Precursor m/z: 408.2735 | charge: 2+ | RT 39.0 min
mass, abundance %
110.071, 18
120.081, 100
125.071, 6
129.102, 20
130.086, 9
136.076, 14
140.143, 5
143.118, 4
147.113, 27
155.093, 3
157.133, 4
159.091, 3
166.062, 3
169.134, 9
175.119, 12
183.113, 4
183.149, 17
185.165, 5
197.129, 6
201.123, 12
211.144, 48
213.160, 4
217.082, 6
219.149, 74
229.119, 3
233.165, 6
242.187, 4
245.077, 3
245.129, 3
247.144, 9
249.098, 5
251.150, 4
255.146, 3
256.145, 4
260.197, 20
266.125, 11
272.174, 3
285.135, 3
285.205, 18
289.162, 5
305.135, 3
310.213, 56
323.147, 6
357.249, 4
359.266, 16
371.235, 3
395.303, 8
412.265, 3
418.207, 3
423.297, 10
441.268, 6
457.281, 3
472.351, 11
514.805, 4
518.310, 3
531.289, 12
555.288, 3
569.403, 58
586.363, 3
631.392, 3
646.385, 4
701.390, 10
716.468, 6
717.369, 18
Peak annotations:
147.113 y1
260.197 y2
359.266 y3
472.351 y4
569.403 y5
285.205 y5^2+
716.468 y6
247.144 b2
457.281 b4
129.102 y1-18
130.086 y1-17
242.187 y2-18
219.149 a2
183.149 int. PL-28
185.165 int. LV-28
211.144 int. PL
213.160 int. LV
245.129 int. FP
310.213 int. PLV
423.297 int. PLVI
120.081 imm(F)
Rank 1: VFPLVIK (confidence 99%)
Mods: none | Share of listed intensity explained: 67% | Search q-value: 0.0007 | Organism: Homo sapiens | Observed mass: 814.532 Da | Stretches of unproven order: none

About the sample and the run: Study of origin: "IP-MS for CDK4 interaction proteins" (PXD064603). The sample was prepared from Homo sapiens. Sample conditions: strain: HEK-293T; material: cells; genotype: Flag-CDK4 overexpression; treatment: anti-Flag immunoprecipitation; time: 48 h after transfection; extract: Flag M2-agarose pull-down, SDS-PAGE. Digest: trypsin. The instrument was Orbitrap Fusion Lumos, and the fragmentation method was HCD.